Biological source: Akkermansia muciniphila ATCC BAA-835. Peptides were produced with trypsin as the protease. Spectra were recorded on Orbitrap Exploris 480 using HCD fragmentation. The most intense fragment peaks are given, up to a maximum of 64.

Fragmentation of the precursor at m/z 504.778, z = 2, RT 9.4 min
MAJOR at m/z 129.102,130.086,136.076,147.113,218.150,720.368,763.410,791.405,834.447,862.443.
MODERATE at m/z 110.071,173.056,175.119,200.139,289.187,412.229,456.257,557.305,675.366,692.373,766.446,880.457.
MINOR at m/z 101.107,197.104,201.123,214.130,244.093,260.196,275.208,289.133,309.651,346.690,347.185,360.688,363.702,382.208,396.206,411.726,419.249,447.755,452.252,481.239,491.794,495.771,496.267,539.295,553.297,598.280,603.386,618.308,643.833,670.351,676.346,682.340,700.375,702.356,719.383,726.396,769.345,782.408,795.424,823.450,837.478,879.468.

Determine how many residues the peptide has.
9 residues in total.

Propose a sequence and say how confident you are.
GRIETYAAK
Match confidence: almost certain

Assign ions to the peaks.
y1 147.113, y2 218.150, y3 289.187, y4 452.252, y5 553.297, y6 682.340, y7 795.424, b2 214.130, b4 456.257, b5 557.305, b6 720.368, b6²⁺ 360.688, b7 791.405, b7²⁺ 396.206, b8 862.443, y1-H2O 129.102, y1-NH3 130.086, y2-H2O 200.139, y2-NH3 201.123, b2-NH3 197.104, b5-H2O 539.295, b6-H2O 702.356, a6 692.373, a7 763.410, a8 834.447, precursor-H2O²⁺ 495.771, precursor-NH3²⁺ 496.267, immonium K 101.107, immonium Y 136.076

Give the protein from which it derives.
4Fe-4S ferredoxin iron-sulfur binding domain protein (Amuc_0984, B2UQS8), residues 21 to 29.

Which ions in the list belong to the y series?
y1, y2, y3, y4, y5, y6 and y7.